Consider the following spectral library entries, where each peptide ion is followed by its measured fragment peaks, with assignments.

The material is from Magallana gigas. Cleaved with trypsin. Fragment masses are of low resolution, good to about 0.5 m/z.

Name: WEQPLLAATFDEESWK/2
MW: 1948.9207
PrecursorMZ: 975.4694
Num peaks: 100
444.15 20 b3
506.32 8
654.43 8 b5
657.42 18
678.44 10
720.67 9
733.41 8
749.49 8 b6-H2O
754.42 8
756.46 8
767.44 36 b6
768.49 11 b6 13C
784.22 14
793.36 16 y6
800.48 8
803.42 12
809.10 51
817.80 23
818.52 11
820.50 31 b7-H2O
827.57 8
835.50 9
838.54 28 b7
839.53 10 b7 13C
846.47 10
852.67 9
853.90 11
857.95 17
872.52 8
873.68 8
876.47 8
877.91 17
878.53 37
879.71 10
885.59 8
905.04 62
908.34 9
909.59 17
917.01 11
918.15 10
922.58 8
929.75 13
930.66 11
932.97 8
933.67 20
934.47 8
939.38 14
940.40 39 y7
941.42 9 y7 13C
943.39 8
944.68 11
947.31 14
948.60 11
951.40 12
953.08 19
954.16 8
955.56 8
956.58 13
957.56 58
958.49 26
960.74 9
961.41 8
962.46 8
963.27 11
966.15 20
1003.43 9
1004.42 9
1041.40 38 y8
1042.46 13 y8 13C
1045.32 8
1046.54 12
1053.15 19
1074.12 12
1085.41 8
1089.63 13
1094.57 9
1102.59 15
1103.28 30
1112.44 72 y9
1113.46 23 y9 13C
1116.57 22
1134.59 14
1141.26 9
1143.58 8
1157.63 8 b10
1163.74 9
1164.54 10
1165.35 18
1175.52 15
1183.49 89 y10
1184.58 40 y10 13C
1198.62 9
1208.64 23
1209.62 10
1216.70 11
1217.73 9
1296.63 19 y11
1297.63 12 y11 13C
1506.71 100 y13
1507.72 42 y13 13C
Chance of being right: 99%

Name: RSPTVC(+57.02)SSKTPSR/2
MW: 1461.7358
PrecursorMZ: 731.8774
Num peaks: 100
228.10 11
246.17 4
333.32 6
341.28 26 b3
342.21 5
368.16 3
390.28 38
391.33 4
424.37 4 b4-H2O
425.32 3
442.29 20 b4
489.29 33
490.37 5
561.61 5
562.45 3
569.46 4
581.46 5
582.26 10
586.30 7
588.31 9 y5
599.44 8
600.36 7
609.48 15
618.42 91
619.43 5
630.49 3
665.52 4
675.45 18 y6
676.61 4 y6 13C
683.11 5
688.73 3
694.06 3
696.56 6
699.51 3
701.43 10 b6
704.59 3
705.61 5
709.94 3
710.71 7
711.42 4
713.67 22
714.46 25
715.36 8
716.37 7
719.59 3
720.43 8
721.46 5
722.72 59 p-H2O²⁺
723.43 19
762.51 19 y7
763.46 5 y7 13C
788.19 14 b7
789.23 3 b7 13C
828.08 6
833.66 3
837.54 4
838.21 4
843.91 4
844.73 6
869.61 4
874.84 3
875.59 4 b8
876.39 3
877.49 20
878.49 5
893.31 6
894.19 5
926.34 4
938.46 4
939.47 5
946.39 3
948.52 4
956.47 15
957.56 11
958.59 4
964.53 20
965.44 5
974.46 15
975.49 5
990.47 6
1003.50 7
1021.45 76 y9
1022.49 20 y9 13C
1055.51 8
1056.53 8
1073.53 33
1074.53 15
1104.51 9 b10
1105.59 6
1122.53 100 y10
1123.48 34 y10 13C
1130.54 9
1131.58 5
1199.69 3
1217.59 8
1218.66 5
1235.60 47
1236.61 23
1288.64 3
1289.69 3
Chance of being right: 99%

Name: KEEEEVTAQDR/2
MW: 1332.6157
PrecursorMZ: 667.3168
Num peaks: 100
240.17 6 b2-H2O
241.21 4
258.23 7 b2
351.34 7
369.21 4 b3-H2O
370.21 3
387.29 3 b3
388.13 3
418.28 9 y3
456.32 3
469.32 3
480.24 3
489.25 24 y4
490.31 4 y4 13C
498.25 5 b4-H2O
499.27 6 b4-NH3
501.29 6
516.24 4 b4
520.19 5
521.28 7
536.23 5
537.34 3
538.34 4
539.44 4
554.76 3
561.31 4
567.20 3
573.26 3 y5-NH3
588.35 3
590.29 48 y5
591.29 14 y5 13C
594.45 4
602.45 4
603.38 16 y10²⁺
605.10 4
606.23 3
609.35 3
610.27 4
614.46 5
615.41 4
618.04 4
618.93 4
621.39 3
622.37 4
623.31 6
627.19 5 b5-H2O
628.28 5 b5-NH3
630.16 4
631.20 8
632.22 11
633.46 7
634.35 3
635.60 6
636.65 5
637.34 43
639.40 5
640.55 7
641.35 3
645.36 15 b5
646.41 4 b5 13C
647.46 3
648.44 13
649.40 72
650.33 43
651.29 5
652.21 3
653.45 4
655.57 3
656.23 5
657.68 16
658.65 100 p-H2O²⁺
659.32 31
659.95 3
689.34 28 y6
690.31 10 y6 13C
716.46 3
726.42 3 b6-H2O
727.40 4 b6-NH3
744.36 14 b6
745.42 5 b6 13C
773.33 4
818.44 30 y7
819.42 11 y7 13C
831.54 5
845.46 9 b7
846.50 3 b7 13C
916.45 6 b8
947.47 25 y8
948.48 11 y8 13C
1044.54 5 b9
1058.44 6 y9-H2O
1059.45 3
1076.45 36 y9
1077.47 19 y9 13C
1159.48 13 b10
1160.56 8 b10 13C
1187.48 5 y10-H2O
1188.51 5 y10-NH3
1205.51 42 y10
1206.53 25 y10 13C
Chance of being right: 99%

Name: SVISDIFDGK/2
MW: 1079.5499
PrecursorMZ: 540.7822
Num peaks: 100
159.17 7 a2
187.15 15 b2
255.29 3
287.28 8
290.36 4
300.32 7 b3
319.33 4 y3
387.43 5
415.59 2
417.48 2
427.33 3
441.06 6
447.87 30 y8²⁺
455.53 3
466.32 9 y4
473.48 5
475.49 3
476.48 3
479.17 5
483.57 3
484.48 4
486.67 3
487.43 2
489.38 8
494.13 3
495.16 3
496.22 3
497.24 3
502.20 4
505.25 3
506.46 5
507.25 2
510.08 3
512.44 7
513.50 3
514.50 9
515.45 3
516.52 3
519.57 5
522.28 13
523.32 18
524.75 32
525.51 6
526.55 3
528.03 10
528.92 11
530.22 4
531.18 12
532.00 23 p-H2O²⁺
534.05 6
559.41 3
562.93 4
567.21 5
568.06 2
573.44 17
575.70 4
576.55 3
579.40 6 y5
592.24 9
593.39 4
596.81 3
605.69 4
613.60 3
615.47 7 b6
616.66 3 b6 13C
623.36 3
630.15 4
632.48 3
633.39 3
634.35 2
637.83 3
638.61 4
639.63 4
644.71 7
645.61 14
646.59 3
649.81 3
650.56 3
657.80 3
658.67 3
660.58 3
663.44 3
676.56 4
682.67 4
687.19 5
692.49 3
694.59 16 y6
695.65 9 y6 13C
696.68 7
703.91 15
718.71 3
737.28 3
762.52 4 b7
763.53 6 y7-H2O
781.47 45 y7
782.44 4 y7 13C
877.54 3
894.53 100 y8
895.54 7 y8 13C
1048.56 4
Chance of being right: 99%

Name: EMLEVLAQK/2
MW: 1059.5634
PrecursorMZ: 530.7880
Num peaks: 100
233.14 4 a2
243.19 9 b2-H2O
251.16 10
255.25 6
261.24 4
272.26 19
275.35 5
300.21 12
328.28 5 y3-H2O
329.34 7
330.35 15
331.32 8
342.29 5
346.34 32 y3
356.24 16 b3-H2O
374.32 8
387.37 5
392.21 7
400.75 18 y7²⁺
401.51 5
416.43 5
417.43 6
426.36 4
442.26 10
456.36 5
459.37 84 y4
460.31 5 y4 13C
469.04 6
473.77 25
476.12 6
481.47 11
485.25 41 b4-H2O
486.31 7 b4-H2O 13C
489.38 7
495.23 6
501.58 6
503.29 5 b4
504.08 5
505.57 5
507.35 5
508.39 5
509.91 7
511.38 5
512.46 26
513.37 25
514.39 7
515.57 7
517.59 5
518.54 14
519.50 5
521.01 28
521.98 100 p-H2O²⁺
522.83 24
523.77 5
556.37 10
558.36 51 y5
559.34 6 y5 13C
565.56 6
566.46 5
576.82 4
584.24 61 b5-H2O
585.30 4 b5-H2O 13C
586.41 6
589.51 5
593.07 5
596.11 4
600.31 5
602.39 7 b5
604.50 4
605.63 5
631.16 5
633.72 5
635.14 7
636.39 17
637.58 9
639.83 7
645.60 7
658.39 5
673.67 5
674.44 9
678.57 5
680.53 10
681.49 6
687.45 31 y6
688.51 5 y6 13C
694.05 8
695.19 6
697.41 25 b6-H2O
703.09 29
703.84 7
714.47 5
715.49 8 b6
761.35 55
762.41 11
768.38 10 b7-H2O
783.49 17 y7-NH3
800.48 15 y7
821.40 6
822.46 4
878.40 5
Chance of being right: 99%

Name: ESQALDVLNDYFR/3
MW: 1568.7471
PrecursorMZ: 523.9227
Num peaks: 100
175.14 3 y1
187.14 3
215.16 5
228.23 2
309.21 4
322.35 13 y2
323.34 2
327.25 9 b3-H2O
328.28 7
340.54 3
349.15 7
349.97 3
357.89 34 y5²⁺
363.24 5
363.92 3
372.35 15 b7²⁺
397.01 3
398.26 13 b4-H2O
399.28 2
405.92 18
406.97 2
409.36 3
410.59 2
411.42 3
414.44 35 y6²⁺
415.35 3
416.35 3
419.95 30 b8-H2O²⁺
428.89 54 b8²⁺
429.81 3
442.32 9
452.14 3
455.19 6
463.94 22 y7²⁺
464.87 2
476.69 4
477.35 4
480.73 2
483.26 2
485.35 27 y3
486.37 8 y3 13C
488.38 2
493.51 7
494.33 2
495.35 2
496.30 4
502.57 2
505.51 4
506.40 18
507.24 4
509.20 5
511.30 29 b5-H2O
512.47 82 y8-H2O²⁺
514.08 3
514.99 7
518.12 2
529.27 5 b5
530.28 2 b5 13C
534.47 2
543.43 3
557.34 7
569.19 3
578.01 20 y9²⁺
600.33 32 y4
601.36 8 y4 13C
602.60 2
604.21 2
605.06 4
611.10 3
613.50 14 y10²⁺
616.37 3
625.04 5
626.30 11 b6-H2O
627.50 2
642.05 2
644.35 24 b6
645.33 5 b6 13C
677.64 3
680.47 2
690.00 2
696.57 2
697.39 17 y5-NH3
698.46 11
699.46 2
714.38 100 y5
715.40 35 y5 13C
716.37 4
725.41 18 b7-H2O
726.39 10 b7-H2O 13C
727.50 2
743.42 59 b7
744.40 19 b7 13C
810.49 9
811.52 4
827.44 22 y6
828.43 12 y6 13C
838.45 6
839.47 3
856.49 10 b8
857.51 5 b8 13C
Chance of being right: 99%